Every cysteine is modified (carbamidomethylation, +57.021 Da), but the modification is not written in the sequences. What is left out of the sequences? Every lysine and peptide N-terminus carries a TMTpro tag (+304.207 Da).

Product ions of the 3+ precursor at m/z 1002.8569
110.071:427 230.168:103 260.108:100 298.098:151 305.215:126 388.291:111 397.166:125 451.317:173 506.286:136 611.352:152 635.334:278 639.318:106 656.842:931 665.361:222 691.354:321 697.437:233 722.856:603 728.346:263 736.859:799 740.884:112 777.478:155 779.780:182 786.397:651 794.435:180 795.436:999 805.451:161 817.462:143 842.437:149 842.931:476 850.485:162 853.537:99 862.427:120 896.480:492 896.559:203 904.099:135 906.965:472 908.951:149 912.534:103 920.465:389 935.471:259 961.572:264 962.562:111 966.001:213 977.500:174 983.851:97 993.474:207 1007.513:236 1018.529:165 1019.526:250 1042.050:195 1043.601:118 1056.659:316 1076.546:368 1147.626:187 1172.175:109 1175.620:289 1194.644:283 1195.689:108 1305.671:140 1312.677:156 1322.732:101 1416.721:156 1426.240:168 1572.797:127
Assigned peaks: 451.317 y1 +K | 611.352 y2 +C | 795.436 y4 +PS | 896.480 y5 +T | 1194.644 y8 +GLQ | 1322.732 y9 +Q | 966.001 y14++ | 506.286 b2 +SN | 635.334 b3 +E | 805.451 b5 +LG | 920.465 b6 +D | 1019.526 b7 +V | 1076.546 b8 +G | 1175.620 b9 +V | 1312.677 b10 +H | 656.842 b10++ | 736.859 b11++ +C | 786.397 b12++ +V | 842.931 b13++ +L | 906.965 b14++ +Q | 935.471 b15++ +G | 1007.513 y6-NH3 | 1305.671 y9-NH3 | 728.346 b11-NH3++ | 1147.626 a9 | 260.108 internal CV | 298.098 internal HC | 397.166 internal VHC | 110.071 immonium H | 305.215 cleaved tag
Rank 1: SNELGDVGVHCVLQGLQTPSCK
Match probability: 99%
Modifications: only the fixed ones
Elemental formula: C115[13C]14H214N32[15N]4O41S2
Precursor error: -2.4 ppm
Matched intensity: 62%
Backbone bonds with an ion: 17 of 21
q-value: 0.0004
Species: Homo sapiens
Observed mass: 3005.549 Da

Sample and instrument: Sample organism: Homo sapiens. The sample: run type: fraction series; material: spinal cord tissue; extract: high-pH reversed-phase peptide fraction; fraction: 05. Protein cleavage by trypsin. Mass spectrometer: Orbitrap Astral. Fragmentation method: HCD.